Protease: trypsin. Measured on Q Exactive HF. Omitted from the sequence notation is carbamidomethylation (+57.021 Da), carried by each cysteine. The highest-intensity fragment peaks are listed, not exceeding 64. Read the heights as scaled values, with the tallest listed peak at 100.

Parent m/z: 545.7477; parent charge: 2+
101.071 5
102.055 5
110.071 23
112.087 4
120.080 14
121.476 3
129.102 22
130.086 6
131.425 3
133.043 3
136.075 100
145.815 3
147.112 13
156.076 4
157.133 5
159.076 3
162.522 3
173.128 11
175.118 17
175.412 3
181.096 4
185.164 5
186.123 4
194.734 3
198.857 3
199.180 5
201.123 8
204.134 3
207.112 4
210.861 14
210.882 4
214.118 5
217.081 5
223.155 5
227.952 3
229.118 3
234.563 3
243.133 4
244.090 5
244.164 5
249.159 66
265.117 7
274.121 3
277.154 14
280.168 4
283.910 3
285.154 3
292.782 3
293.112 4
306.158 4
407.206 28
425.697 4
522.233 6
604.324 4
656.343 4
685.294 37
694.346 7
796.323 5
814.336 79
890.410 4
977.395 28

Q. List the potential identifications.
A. LYEYDTMR (confidence 99%)

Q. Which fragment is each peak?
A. immonium Y (136.075), y6 (814.336), a2 (249.159), y5 (685.294), y7 (977.395), y3 (407.206), y1 (175.118), b2 (277.154), internal-YE-28 (265.117), y4 (522.233), immonium E (102.055), y6-18 (796.323), internal-DT (217.081), immonium R-17 (112.087), y2 (306.158), internal-YE (293.112)

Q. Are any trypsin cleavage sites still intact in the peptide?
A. None.